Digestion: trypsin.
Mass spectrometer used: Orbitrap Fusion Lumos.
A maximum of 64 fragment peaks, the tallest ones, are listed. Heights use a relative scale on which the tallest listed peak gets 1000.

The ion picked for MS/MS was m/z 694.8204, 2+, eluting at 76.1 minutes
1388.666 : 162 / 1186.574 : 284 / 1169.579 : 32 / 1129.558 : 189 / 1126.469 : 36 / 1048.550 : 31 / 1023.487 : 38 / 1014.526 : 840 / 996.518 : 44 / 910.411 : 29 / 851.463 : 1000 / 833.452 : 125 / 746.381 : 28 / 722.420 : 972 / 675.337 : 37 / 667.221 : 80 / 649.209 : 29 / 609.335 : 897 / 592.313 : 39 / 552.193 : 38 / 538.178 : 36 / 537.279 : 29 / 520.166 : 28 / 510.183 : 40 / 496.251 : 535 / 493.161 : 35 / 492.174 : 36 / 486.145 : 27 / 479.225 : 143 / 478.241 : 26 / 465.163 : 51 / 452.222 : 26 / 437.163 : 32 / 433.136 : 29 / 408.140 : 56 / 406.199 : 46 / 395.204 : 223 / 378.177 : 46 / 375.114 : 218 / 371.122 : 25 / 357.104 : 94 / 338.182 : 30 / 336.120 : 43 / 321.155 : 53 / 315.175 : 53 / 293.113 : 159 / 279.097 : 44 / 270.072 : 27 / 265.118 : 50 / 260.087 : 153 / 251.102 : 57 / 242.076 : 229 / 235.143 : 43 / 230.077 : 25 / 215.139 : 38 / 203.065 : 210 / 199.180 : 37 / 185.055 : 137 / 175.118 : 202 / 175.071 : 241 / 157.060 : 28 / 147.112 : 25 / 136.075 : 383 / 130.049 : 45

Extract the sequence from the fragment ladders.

The precursor m/z of 694.8204 at charge 2+ translates to a neutral mass of 1387.626 Da.

y series, reading in from the C-terminus, initial value water plus a proton (19.018):
y1 175.118: +156.100 = R
y2 338.182: +163.064 = Y
y3 395.204: +57.022 = G
y4 496.251: +101.047 = T
y5 609.335: +113.084 = L/I
y6 722.420: +113.085 = L/I
y7 851.463: +129.043 = E
y8 1014.526: +163.063 = Y
y9 1129.558: +115.032 = D
y10 1186.574: +57.016 = G
Mass difference, last y ion to MH+: 202.06 = a gap (could be A + M, or D + S, in either order)

Start at 1.007 (a proton) and follow the b series from the N-terminus:
b2 203.065: +202.058 = a gap (could be A + M, or D + S, in either order)
b3 260.087: +57.022 = G
b4 375.114: +115.027 = D
b5 538.178: +163.064 = Y
b6 667.221: +129.043 = E

These singly charged ions give only part of the sequence: [202.058 Da]GDYELLTGYR. Mass does not tell L from I, so L stands for either.

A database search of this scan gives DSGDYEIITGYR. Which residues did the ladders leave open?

202.058 = DS (calculated 202.059)
The peptide's calculated mass is 1387.626 Da.

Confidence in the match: 99%
Labelled peaks: 851.463: y7 | 722.420: y6 | 609.335: y5 | 1014.526: y8 | 496.251: y4 | 136.075: imm. Y | 1186.574: y10 | 175.071: a2 | 242.076: b3-H2O | 395.204: y3 | 375.114: b4 | 203.065: b2 | 175.118: y1 | 1129.558: y9 | 293.113: internal YE | 260.087: b3 | 479.225: y4-NH3 | 185.055: b2-H2O | 833.452: y7-H2O | 357.104: b4-H2O | 667.221: b6 | 251.102: internal DY-CO | 408.140: internal DYE | 321.155: y2-NH3 | 465.163: internal GDYE | 265.118: internal YE-CO | 378.177: y3-NH3 | 406.199: internal YEI | 279.097: internal DY | 996.518: y8-H2O | 336.120: internal GDY | 510.183: a5 | 592.313: y5-NH3 | 215.139: internal IT | 538.178: b5 | 338.182: y2 | 649.209: b6-H2O | 520.166: b5-H2O | 478.241: y4-H2O